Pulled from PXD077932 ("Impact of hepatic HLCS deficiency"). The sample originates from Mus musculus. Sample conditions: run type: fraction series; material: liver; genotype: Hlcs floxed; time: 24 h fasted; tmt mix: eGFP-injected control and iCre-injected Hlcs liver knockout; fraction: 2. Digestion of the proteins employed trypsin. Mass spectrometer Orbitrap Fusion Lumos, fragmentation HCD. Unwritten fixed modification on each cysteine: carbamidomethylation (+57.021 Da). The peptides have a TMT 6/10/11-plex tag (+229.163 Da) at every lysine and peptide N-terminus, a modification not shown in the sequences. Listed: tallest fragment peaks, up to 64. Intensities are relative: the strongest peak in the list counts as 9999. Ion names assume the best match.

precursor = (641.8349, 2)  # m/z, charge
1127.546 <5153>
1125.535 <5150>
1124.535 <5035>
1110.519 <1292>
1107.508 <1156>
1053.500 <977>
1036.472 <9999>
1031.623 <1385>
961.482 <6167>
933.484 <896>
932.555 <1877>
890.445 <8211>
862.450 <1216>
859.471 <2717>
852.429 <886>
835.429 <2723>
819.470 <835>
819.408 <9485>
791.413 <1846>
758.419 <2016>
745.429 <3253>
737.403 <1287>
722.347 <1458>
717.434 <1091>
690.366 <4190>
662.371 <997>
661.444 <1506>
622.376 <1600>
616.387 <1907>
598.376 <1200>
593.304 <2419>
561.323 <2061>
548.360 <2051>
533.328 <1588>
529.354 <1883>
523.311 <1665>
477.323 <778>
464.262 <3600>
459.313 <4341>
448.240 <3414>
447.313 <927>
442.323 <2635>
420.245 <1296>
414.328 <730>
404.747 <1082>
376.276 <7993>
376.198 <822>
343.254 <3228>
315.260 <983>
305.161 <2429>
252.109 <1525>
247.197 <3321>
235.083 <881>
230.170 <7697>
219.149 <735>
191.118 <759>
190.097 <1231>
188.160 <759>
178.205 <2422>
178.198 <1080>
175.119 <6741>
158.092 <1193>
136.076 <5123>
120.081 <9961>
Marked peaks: imm F (120.081) | y1-NH3 (158.092) | y1 (175.119) | whole tag (230.170) | y2-NH3 (305.161) | y3-NH3 (376.198) | a1 (420.245) | b1 (448.240) | y4 (464.262) | a2 (533.328) | b2 (561.323) | y5 (593.304) | a3 (662.371) | b3 (690.366) | y6 (722.347) | a4 (791.413) | b4 (819.408) | y7 (835.429) | a5 (862.450) | b5 (890.445) | a6 (933.484) | b6 (961.482)
Possible sequences:
  W(+31.99)IEEAAFR	fairly confident
Mass error: -0.3 ppm
Matched intensity: 45%
Protein: Dimethylglycine dehydrogenase, mitochondrial (Dmgdh, Q9DBT9)
Protein's organism: Mus musculus